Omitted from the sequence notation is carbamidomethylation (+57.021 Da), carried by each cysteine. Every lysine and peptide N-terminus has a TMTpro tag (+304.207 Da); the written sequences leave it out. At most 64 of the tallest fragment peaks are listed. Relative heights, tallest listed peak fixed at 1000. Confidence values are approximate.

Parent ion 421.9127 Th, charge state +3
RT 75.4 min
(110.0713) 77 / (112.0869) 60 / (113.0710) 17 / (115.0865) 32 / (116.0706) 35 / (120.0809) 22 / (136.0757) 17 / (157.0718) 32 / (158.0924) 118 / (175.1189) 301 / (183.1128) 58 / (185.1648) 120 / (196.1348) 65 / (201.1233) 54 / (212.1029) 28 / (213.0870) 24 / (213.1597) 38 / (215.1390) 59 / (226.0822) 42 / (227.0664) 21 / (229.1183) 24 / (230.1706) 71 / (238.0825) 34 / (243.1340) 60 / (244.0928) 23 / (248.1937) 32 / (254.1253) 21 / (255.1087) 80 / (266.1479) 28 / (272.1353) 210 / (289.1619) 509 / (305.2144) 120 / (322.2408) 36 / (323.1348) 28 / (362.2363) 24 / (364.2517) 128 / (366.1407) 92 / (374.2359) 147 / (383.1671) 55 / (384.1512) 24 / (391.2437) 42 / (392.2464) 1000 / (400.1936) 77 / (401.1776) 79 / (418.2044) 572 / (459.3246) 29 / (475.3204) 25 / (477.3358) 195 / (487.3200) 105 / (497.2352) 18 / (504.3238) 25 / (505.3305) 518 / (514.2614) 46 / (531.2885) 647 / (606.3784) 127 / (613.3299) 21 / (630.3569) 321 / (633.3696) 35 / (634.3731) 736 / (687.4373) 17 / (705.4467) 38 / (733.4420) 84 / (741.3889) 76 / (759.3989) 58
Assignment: SIEVIENR
Chance of being right: 99%
Modified residues: only the fixed ones
Formula: C48[13C]7H95N13[15N]2O18
Calculated monoisotopic mass: 1262.7155 Da
Explained intensity: 84%
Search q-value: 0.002
Protein match: Nuclear autoantigenic sperm protein (NASP, P49321)
Species: Homo sapiens
Neutral mass: 1262.716 Da
Residues the ladder does not order: none
Peak labels:
ion	m/z
y1	175.1189
y2	289.1619
y3	418.2044
y4	531.2885
y4 2+	266.1479
y5	630.3569
y6	759.3989
b1	392.2464
b2	505.3305
b3	634.3731
b4	733.4420
y1-NH3	158.0924
y2-NH3	272.1353
y3-H2O	400.1936
y3-NH3	401.1776
y4-NH3	514.2614
y5-NH3	613.3299
y6-H2O	741.3889
b2-H2O	487.3200
a1	364.2517
a2	477.3358
a3	606.3784
a4	705.4467
internal VI-CO	185.1648
internal EV-CO	201.1233
internal VI	213.1597
internal IE-CO	215.1390
internal EN-H2O	226.0822
internal EV	229.1183
internal IE	243.1340
internal EN	244.0928
immonium R-NH3	112.0869
intact tag	305.2144

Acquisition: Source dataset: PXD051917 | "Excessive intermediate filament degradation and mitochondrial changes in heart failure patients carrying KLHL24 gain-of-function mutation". Organism of origin: Homo sapiens. The proteins had been digested by trypsin. Instrument and fragmentation method: Orbitrap Exploris 480, HCD.